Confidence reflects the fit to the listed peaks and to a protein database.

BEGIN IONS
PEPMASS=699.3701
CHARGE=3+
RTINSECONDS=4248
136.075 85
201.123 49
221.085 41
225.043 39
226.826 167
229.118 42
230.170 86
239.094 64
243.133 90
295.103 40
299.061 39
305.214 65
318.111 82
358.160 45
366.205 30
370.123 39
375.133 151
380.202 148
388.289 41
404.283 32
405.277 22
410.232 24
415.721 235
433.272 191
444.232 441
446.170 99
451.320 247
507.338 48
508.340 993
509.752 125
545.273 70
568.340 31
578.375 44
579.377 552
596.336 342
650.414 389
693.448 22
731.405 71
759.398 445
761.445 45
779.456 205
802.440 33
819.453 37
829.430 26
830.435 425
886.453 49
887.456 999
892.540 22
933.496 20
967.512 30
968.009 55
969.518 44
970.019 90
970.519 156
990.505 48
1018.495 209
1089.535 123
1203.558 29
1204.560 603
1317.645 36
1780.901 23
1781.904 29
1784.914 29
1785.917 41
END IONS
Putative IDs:
#1 [TMTpro]-QYYAGMADLEAAGK[TMTpro] [99%]
PTMs: a TMTpro tag on the N-terminus and a TMTpro tag on K14
Chemical formula: C81[13C]14H148N18[15N]4O28S
Calculated monoisotopic mass: 2095.0905 Da
Share of listed intensity explained: 72%
Cleavages seen: 13 of 13
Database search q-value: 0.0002
Order taken from the database: none
Labelled peaks:
* 887.456 = b5
* 508.340 = y2
* 1204.560 = b8
* 579.377 = y3
* 759.398 = b3
* 830.435 = b4
* 650.414 = y4
* 596.336 = b2
* 451.320 = y1
* 1018.495 = b6
* 779.456 = y5
* 433.272 = b1
* 375.133 = internal GMAD
* 1089.535 = b7
* 243.133 = internal LE
* 136.075 = immonium Y
* 318.111 = internal MAD
* 731.405 = a3
* 305.214 = whole tag
* 201.123 = internal DL-CO
* 990.505 = a6
* 358.160 = internal DLE
* 761.445 = y5-H2O
* 229.118 = internal DL
* 1317.645 = b9
* 802.440 = a4
* 568.340 = a2
* 892.540 = y6
* 405.277 = a1

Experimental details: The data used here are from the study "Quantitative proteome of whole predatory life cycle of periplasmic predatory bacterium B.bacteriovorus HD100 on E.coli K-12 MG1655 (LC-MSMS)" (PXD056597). This one is from Bdellovibrio bacteriovorus HD100. Conditions of this sample: strain: HD100 and K-12 MG1655; material: cell pellet; genotype: wild type; medium: Ca/HEPES buffer. Digest: trypsin. Spectra were acquired on Orbitrap Fusion Lumos.